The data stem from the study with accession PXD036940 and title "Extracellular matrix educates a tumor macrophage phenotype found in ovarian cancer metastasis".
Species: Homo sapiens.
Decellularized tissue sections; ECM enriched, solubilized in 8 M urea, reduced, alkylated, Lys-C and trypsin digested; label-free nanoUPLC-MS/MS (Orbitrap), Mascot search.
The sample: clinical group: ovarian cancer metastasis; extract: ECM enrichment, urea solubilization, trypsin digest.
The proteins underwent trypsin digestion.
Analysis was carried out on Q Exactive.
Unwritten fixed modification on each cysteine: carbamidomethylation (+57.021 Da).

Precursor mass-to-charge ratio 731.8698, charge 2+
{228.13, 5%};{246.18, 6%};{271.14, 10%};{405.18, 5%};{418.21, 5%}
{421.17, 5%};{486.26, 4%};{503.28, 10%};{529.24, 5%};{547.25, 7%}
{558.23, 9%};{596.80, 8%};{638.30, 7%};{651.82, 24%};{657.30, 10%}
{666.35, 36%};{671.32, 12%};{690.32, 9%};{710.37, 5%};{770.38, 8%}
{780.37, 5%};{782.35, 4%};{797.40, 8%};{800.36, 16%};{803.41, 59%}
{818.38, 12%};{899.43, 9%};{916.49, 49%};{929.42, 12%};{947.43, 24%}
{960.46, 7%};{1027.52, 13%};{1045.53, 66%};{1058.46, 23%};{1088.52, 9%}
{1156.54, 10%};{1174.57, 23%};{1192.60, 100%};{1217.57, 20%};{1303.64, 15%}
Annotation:
246.18 → y(2) +VK
503.28 → y(4) +QE
666.35 → y(5) +Y
803.41 → y(6) +H
916.49 → y(7) +L
1045.53 → y(8) +E
1192.60 → y(9) +F
596.80 → y(9) 2+
271.14 → b(2) +(carb)-VQ
418.21 → b(3) +F
547.25 → b(4) +E
797.40 → b(6) +LH
960.46 → b(7) +Y
1088.52 → b(8) +Q
1217.57 → b(9) +E
486.26 → y(4)-NH3
1027.52 → y(8)-H2O
1303.64 → y(10)-NH3
651.82 → y(10)-H2O 2+
529.24 → b(4)-H2O
780.37 → b(6)-NH3
405.18 → internal QFE
421.17 → internal YQE
558.23 → internal HYQE
Candidates:
1. (carb)-VQFELHYQEVK	high
Calculated mass: 1461.7252 Da
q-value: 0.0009
Stretches of unproven order: V1-Q2, V10-K11